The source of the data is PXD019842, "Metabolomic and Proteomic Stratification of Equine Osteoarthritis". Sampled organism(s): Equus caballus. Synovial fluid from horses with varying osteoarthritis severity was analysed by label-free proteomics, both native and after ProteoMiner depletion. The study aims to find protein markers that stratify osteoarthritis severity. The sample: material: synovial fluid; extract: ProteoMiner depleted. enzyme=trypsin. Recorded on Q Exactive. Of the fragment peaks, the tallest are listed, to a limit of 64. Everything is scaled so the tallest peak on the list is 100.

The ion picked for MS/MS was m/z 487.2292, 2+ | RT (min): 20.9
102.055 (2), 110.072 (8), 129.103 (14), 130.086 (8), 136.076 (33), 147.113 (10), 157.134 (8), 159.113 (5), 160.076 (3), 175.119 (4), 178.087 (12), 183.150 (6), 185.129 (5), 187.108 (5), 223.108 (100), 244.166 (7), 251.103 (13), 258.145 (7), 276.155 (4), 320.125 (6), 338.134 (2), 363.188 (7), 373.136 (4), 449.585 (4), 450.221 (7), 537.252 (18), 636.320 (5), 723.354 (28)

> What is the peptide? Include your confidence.
SYSVSSSEK
Reliability: confident, 99%

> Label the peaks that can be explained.
147.11	y(1) +K
276.16	y(2) +E
363.19	y(3) +S
450.22	y(4) +S
537.25	y(5) +S
636.32	y(6) +V
723.35	y(7) +S
251.10	b(2) +SY
338.13	b(3) +S
129.10	y(1)-H2O
130.09	y(1)-NH3
258.15	y(2)-H2O
320.13	b(3)-H2O
223.11	a(2)
159.11	internal SV-CO
187.11	internal SV
102.06	immonium E
136.08	immonium Y

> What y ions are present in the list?
y1, y2, y3, y4, y5, y6 and y7.